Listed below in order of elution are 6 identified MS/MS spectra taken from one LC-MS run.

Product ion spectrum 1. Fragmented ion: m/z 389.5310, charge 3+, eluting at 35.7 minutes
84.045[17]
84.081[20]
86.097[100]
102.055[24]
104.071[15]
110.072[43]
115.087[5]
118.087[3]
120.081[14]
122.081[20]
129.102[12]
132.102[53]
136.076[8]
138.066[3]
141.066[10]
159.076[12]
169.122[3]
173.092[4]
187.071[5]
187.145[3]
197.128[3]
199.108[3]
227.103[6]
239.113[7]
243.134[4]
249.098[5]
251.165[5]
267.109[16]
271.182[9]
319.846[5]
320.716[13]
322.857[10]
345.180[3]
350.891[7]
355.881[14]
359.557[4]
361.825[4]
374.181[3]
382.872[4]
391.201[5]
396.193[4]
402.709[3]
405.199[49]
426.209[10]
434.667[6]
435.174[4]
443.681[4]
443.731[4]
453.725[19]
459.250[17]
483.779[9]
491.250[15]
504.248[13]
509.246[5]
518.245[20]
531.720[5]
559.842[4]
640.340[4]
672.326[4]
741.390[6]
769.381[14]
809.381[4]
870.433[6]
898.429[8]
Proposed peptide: HEVGRTEPEL, probability 90%
Formula: C49H79N15O18
Bonds covered: 4 of 9
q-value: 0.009
From protein: Heme oxygenase 1 (HMOX1, P09601)
Measured neutral mass: 1165.571 Da
What each peak is:
132.10 y1
267.11 b2
405.20 b7 2+
453.73 b8 2+
518.25 b9 2+
243.13 y2-H2O
249.10 b2-H2O
396.19 b7-H2O 2+
509.25 b9-H2O 2+
239.11 a2
199.11 int(EP-CO)
227.10 int(EP)
84.05 immonium E-H2O
86.10 immonium L/I
102.06 immonium E
110.07 immonium H

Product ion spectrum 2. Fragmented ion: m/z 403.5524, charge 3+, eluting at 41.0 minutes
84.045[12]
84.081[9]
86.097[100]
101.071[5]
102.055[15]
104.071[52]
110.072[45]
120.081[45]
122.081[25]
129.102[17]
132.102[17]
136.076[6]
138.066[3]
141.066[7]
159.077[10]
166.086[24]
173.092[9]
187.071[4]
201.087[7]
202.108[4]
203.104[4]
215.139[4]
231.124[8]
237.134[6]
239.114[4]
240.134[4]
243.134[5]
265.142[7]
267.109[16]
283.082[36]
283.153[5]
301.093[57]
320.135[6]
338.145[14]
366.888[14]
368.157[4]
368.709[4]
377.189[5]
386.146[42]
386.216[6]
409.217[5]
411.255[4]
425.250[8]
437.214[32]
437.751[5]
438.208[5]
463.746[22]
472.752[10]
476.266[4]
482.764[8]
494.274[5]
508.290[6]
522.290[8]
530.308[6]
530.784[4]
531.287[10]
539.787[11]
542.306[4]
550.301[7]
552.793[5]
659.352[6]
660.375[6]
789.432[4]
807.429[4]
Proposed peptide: HEAVIEKHVF, probability 99%
Formula: C56H85N15O15
Bonds covered: 8 of 9
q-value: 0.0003
From protein: Ankyrin repeat domain-containing protein 27 (ANKRD27, Q96NW4)
Measured neutral mass: 1207.635 Da
What each peak is:
166.09 y1
530.31 y4
659.35 y5
267.11 b2
338.15 b3
437.21 b4
550.30 b5
807.43 b7
472.75 b8 2+
522.29 b9 2+
320.14 b3-H2O
789.43 b7-H2O
463.75 b8-H2O 2+
239.11 a2
409.22 a4
173.09 int(EA-CO)
201.09 int(EA)
215.14 int(IE-CO)
237.13 int(HV)
243.13 int(IE)
494.27 int(EKHV)
508.29 int(IEKH)
84.05 immonium E-H2O
84.08 immonium K-NH3
86.10 immonium L/I
102.06 immonium E
110.07 immonium H
120.08 immonium F

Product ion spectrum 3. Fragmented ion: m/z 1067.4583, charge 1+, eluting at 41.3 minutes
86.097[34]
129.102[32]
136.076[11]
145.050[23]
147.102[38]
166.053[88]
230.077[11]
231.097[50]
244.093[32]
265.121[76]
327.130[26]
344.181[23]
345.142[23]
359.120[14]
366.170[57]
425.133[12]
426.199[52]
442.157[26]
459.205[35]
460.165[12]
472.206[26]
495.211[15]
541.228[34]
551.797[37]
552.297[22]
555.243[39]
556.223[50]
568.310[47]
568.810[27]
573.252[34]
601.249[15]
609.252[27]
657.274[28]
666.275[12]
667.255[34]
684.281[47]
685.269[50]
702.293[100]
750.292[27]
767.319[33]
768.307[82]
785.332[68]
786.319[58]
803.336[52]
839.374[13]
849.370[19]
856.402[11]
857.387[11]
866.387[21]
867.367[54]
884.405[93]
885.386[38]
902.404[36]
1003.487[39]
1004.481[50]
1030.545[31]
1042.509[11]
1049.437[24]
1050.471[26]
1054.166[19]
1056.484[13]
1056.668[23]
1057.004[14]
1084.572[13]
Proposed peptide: TELDNETVM(ox), probability 99%
Formula: C42H70N10O20S
Bonds covered: 7 of 8
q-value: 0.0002
From protein: F-box/LRR-repeat protein 17 (FBXL17, Q9UF56)
Measured neutral mass: 1066.451 Da
What each peak is:
166.05 y1
265.12 y2
366.17 y3
495.21 y4
609.25 y5
231.10 b2
344.18 b3
459.21 b4
573.25 b5
702.29 b6
803.34 b7
902.40 b8
555.24 b5-H2O
556.22 b5-NH3
684.28 b6-H2O
685.27 b6-NH3
785.33 b7-H2O
786.32 b7-NH3
884.41 b8-H2O
885.39 b8-NH3
1049.44 prec-H2O
230.08 int(DN)
244.09 int(NE)
327.13 int(NET-H2O)
345.14 int(NET)
359.12 int(DNE)
460.17 int(DNET)
472.21 int(ELDN)
86.10 immonium L/I

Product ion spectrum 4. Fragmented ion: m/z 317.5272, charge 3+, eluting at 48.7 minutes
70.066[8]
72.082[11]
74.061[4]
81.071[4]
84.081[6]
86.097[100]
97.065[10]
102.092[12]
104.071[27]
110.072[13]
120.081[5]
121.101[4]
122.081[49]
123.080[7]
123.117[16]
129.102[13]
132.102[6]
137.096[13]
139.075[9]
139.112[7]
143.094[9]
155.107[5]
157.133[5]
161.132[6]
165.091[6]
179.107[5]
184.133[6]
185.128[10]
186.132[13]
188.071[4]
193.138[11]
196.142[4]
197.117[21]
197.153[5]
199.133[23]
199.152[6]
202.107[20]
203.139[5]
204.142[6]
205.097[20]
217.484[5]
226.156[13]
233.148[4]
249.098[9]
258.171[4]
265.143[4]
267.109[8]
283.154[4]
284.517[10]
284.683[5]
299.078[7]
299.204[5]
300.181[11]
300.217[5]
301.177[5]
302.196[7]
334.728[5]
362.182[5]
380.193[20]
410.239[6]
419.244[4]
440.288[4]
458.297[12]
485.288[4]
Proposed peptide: LEHIPKTL, probability 99%
Formula: C44H75N11O12
Bonds covered: 5 of 7
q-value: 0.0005
From protein: SUN domain-containing protein 1 (SUN1, O94901)
Measured neutral mass: 949.560 Da
What each peak is:
132.10 y1
233.15 y2
458.30 y4
419.24 y7 2+
380.19 b3
410.24 b7 2+
440.29 y4-H2O
362.18 b3-H2O
70.07 immonium P
74.06 immonium T
84.08 immonium K-NH3
86.10 immonium L/I
110.07 immonium H

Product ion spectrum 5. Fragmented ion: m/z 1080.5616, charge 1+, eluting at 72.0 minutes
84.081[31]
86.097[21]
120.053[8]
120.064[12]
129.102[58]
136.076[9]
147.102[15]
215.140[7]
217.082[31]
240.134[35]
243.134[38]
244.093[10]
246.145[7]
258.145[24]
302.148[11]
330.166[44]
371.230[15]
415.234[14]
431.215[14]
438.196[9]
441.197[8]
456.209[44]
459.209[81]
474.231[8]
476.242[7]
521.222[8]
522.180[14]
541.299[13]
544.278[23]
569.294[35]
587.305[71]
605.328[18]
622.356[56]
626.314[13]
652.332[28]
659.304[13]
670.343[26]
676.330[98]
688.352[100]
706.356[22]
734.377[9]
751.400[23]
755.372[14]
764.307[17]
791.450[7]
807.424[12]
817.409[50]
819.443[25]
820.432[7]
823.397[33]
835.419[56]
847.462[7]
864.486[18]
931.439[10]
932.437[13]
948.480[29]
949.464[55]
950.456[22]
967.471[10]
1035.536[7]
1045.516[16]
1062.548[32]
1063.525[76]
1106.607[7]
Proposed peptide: SELEKTFNL, probability 99%
Formula: C48H77N11O17
Bonds covered: 7 of 8
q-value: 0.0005
Measured neutral mass: 1079.554 Da
What each peak is:
246.15 y2
622.36 y5
751.40 y6
864.49 y7
217.08 b2
330.17 b3
459.21 b4
587.31 b5
688.35 b6
835.42 b7
949.46 b8
605.33 y5-NH3
734.38 y6-NH3
847.46 y7-NH3
441.20 b4-H2O
569.29 b5-H2O
670.34 b6-H2O
817.41 b7-H2O
932.44 b8-NH3
431.22 a4
807.42 a7
1062.55 prec-H2O
1063.53 prec-NH3
215.14 int(EL-CO)
240.13 int(EK-H2O)
243.13 int(EL)
258.15 int(EK)
371.23 int(LEK)
84.08 immonium K-NH3
86.10 immonium L/I

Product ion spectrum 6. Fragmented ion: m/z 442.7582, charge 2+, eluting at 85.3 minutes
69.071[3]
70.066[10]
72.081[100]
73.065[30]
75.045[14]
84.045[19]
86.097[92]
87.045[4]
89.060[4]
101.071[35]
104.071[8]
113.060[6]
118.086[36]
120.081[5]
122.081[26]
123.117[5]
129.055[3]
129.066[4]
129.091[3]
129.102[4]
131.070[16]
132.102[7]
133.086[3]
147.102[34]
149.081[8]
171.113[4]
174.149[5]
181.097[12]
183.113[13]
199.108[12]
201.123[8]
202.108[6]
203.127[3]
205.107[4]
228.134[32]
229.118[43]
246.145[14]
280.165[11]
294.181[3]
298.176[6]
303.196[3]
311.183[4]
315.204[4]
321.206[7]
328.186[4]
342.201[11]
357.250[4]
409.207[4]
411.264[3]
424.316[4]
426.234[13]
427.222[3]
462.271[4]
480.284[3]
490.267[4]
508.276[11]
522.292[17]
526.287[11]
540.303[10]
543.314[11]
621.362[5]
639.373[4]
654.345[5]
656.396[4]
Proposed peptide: LDIPTVQV, probability 98%
Formula: C40H69N9O13
Bonds covered: 5 of 7
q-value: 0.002
From protein: Probable ATP-dependent RNA helicase DDX49 (DDX49, Q9Y6V7)
Measured neutral mass: 883.502 Da
What each peak is:
118.09 y1
246.15 y2
543.31 y5
656.40 y6
229.12 b2
342.20 b3
540.30 b5
639.37 b6
228.13 y2-H2O
328.19 y3-NH3
526.29 y5-NH3
522.29 b5-H2O
621.36 b6-H2O
201.12 a2
171.11 int(PT-CO)
181.10 int(PT-H2O)
199.11 int(PT)
280.17 int(PTV-H2O)
298.18 int(PTV)
426.23 int(PTVQ)
427.22 int(DIPT)
70.07 immonium P
72.08 immonium V
84.05 immonium Q-NH3
86.10 immonium L/I
101.07 immonium Q

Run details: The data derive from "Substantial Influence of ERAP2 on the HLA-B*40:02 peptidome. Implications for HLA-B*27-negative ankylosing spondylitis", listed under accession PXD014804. Organism(s): Homo sapiens. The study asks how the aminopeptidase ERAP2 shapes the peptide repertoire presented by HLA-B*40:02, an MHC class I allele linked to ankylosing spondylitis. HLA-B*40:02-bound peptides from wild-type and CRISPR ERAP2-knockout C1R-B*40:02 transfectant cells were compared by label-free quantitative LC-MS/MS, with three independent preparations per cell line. The sample: strain: HMy2.C1R transfected with HLA-B*40:02; material: B lymphoblastoid cells; extract: HLA class I-bound peptides (W6/32 immunoaffinity, acid elution). The peptides were measured without protease digestion. Setup: Q Exactive, HCD.